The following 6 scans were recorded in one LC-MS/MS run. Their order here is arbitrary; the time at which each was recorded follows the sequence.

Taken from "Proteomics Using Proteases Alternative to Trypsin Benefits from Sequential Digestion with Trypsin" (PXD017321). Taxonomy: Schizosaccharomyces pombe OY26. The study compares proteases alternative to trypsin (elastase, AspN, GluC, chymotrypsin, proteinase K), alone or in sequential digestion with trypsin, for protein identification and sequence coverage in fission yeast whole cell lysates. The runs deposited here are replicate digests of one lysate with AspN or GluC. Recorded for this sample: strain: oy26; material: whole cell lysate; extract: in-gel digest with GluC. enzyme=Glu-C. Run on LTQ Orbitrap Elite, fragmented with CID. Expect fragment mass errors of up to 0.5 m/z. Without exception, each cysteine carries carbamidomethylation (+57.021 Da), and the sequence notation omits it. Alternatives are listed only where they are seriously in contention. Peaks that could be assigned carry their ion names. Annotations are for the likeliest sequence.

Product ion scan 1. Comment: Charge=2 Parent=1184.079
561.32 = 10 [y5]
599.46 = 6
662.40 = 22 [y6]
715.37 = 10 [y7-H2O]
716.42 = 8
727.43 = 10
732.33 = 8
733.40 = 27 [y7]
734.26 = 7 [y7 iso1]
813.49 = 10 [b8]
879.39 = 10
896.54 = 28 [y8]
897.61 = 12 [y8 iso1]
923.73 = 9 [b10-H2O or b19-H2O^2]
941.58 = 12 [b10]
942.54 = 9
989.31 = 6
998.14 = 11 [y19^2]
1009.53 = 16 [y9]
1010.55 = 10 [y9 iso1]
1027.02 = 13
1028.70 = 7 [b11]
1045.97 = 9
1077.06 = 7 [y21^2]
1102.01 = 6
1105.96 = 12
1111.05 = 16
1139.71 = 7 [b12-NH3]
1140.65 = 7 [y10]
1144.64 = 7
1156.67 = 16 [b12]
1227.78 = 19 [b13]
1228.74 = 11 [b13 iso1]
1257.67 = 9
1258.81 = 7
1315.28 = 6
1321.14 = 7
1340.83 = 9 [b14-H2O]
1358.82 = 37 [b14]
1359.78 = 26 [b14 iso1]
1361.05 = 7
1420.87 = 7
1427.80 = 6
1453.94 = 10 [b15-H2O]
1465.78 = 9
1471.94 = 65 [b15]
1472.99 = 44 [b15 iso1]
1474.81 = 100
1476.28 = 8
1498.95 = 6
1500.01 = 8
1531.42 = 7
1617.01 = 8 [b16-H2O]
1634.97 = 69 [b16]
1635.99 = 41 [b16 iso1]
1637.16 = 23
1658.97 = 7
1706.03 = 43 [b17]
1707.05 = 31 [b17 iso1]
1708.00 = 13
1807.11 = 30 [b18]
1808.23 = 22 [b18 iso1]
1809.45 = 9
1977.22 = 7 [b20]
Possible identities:
  TITGPKSQGASQAMLYATGLNEE, probability 0.99
tR = 87.0 min

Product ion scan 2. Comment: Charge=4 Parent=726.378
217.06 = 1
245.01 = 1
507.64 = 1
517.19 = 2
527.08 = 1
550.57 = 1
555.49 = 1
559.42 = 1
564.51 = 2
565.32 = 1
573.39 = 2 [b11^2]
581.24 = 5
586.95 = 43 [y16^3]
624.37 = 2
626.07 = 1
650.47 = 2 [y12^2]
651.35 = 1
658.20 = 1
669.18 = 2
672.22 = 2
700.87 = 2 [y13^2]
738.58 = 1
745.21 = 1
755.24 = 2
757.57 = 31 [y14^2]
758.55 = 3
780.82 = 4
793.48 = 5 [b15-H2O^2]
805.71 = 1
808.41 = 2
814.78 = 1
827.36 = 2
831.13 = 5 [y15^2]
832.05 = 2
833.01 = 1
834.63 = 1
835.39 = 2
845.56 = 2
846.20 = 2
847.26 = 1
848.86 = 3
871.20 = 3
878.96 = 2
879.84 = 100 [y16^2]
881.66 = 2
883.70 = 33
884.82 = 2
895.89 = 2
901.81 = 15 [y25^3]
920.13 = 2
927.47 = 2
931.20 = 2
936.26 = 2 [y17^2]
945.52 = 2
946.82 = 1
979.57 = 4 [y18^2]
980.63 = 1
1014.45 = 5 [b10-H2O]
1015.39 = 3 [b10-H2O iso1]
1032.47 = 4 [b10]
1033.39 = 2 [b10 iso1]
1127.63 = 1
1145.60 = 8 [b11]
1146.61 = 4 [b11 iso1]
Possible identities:
  LSSLSKTDISLPFITADATGPKHINM(ox)E, probability 0.98
tR = 92.3 min

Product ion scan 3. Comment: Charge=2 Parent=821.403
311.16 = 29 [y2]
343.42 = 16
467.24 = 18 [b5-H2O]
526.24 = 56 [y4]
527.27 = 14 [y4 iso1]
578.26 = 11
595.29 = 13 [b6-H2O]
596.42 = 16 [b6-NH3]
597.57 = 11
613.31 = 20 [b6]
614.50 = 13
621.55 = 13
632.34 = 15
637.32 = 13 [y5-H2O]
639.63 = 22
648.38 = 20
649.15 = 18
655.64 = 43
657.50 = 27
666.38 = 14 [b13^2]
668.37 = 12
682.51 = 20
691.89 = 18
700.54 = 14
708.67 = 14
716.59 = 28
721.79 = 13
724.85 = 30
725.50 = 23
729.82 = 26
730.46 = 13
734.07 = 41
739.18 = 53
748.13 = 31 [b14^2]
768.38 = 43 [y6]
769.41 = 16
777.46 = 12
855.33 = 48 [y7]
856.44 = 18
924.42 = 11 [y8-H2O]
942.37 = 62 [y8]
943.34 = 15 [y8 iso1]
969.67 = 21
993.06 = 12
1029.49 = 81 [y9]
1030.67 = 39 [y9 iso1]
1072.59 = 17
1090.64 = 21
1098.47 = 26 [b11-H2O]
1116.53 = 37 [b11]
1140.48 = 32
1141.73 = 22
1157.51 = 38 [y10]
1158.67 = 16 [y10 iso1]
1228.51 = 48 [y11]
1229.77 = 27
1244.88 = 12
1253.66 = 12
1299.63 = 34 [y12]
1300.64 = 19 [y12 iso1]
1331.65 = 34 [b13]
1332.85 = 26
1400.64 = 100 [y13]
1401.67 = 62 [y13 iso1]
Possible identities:
  LQTAAQSSSLEKSYE, probability 0.99
tR = 59.6 min

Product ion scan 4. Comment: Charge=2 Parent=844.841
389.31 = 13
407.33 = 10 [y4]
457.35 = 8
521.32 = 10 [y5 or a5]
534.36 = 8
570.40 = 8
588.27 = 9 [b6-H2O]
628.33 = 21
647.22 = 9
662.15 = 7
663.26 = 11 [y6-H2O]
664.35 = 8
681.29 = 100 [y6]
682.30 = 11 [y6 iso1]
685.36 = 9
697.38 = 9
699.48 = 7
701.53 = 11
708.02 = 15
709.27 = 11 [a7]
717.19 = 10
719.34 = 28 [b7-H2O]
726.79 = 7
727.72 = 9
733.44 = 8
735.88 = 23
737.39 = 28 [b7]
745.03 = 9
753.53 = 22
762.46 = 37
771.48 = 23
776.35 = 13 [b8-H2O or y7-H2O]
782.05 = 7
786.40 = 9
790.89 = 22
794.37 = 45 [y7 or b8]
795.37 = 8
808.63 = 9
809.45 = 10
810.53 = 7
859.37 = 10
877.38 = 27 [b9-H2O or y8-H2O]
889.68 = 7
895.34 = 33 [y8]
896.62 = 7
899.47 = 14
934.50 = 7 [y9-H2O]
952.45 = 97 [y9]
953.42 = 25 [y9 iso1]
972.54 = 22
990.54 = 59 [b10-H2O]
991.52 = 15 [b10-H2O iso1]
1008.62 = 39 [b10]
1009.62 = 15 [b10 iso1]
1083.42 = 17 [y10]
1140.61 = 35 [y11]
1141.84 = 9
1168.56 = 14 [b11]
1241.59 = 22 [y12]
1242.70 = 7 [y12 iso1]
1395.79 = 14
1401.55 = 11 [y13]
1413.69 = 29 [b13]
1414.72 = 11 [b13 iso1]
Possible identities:
  SLSCTGMGTICNMGAE, probability 0.99
tR = 89.8 min

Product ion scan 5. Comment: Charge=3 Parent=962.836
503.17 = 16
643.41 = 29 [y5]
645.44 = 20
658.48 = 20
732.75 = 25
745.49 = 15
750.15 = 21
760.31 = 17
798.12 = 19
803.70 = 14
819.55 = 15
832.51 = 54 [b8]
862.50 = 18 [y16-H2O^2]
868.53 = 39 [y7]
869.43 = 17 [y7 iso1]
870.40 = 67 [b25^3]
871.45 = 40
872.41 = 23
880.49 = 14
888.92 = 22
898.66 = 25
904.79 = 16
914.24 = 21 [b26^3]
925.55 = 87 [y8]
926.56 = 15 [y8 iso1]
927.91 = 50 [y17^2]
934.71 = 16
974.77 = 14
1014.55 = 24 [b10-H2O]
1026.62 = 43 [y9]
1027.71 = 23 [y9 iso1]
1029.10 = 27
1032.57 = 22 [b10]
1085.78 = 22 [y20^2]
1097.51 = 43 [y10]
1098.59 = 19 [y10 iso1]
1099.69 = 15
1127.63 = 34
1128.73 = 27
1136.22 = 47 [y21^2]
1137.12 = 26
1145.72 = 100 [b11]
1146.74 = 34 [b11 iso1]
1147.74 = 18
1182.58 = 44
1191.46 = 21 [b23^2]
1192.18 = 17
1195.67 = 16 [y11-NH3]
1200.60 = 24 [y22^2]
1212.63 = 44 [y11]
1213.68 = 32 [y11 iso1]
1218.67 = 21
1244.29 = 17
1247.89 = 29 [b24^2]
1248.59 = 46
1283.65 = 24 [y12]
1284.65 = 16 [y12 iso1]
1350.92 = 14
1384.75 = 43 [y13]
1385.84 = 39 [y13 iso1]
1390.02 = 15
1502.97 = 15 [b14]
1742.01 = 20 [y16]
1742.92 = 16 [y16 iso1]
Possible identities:
  LSSLSKTDISLPFITADATGPKHINME, probability 0.99
tR = 96.7 min

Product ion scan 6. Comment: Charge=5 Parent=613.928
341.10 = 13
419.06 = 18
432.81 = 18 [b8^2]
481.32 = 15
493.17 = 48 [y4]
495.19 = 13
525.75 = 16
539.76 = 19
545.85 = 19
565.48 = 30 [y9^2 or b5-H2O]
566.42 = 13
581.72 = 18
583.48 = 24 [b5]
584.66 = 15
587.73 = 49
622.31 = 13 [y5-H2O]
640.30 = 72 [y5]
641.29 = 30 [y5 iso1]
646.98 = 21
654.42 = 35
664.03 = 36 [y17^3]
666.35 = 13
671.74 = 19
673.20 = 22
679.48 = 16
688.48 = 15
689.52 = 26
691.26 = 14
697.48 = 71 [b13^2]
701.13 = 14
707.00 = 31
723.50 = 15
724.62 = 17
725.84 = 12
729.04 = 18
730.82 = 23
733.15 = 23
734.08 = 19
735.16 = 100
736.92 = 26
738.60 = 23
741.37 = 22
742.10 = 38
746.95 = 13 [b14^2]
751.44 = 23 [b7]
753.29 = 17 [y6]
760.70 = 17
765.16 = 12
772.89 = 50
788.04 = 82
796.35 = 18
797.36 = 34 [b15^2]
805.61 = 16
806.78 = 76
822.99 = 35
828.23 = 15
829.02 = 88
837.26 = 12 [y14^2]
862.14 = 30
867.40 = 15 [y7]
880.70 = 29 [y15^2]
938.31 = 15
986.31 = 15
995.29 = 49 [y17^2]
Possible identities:
  NKLKVPAINVNDSVTKSKFDNLFGCKE, probability 0.99
tR = 82.2 min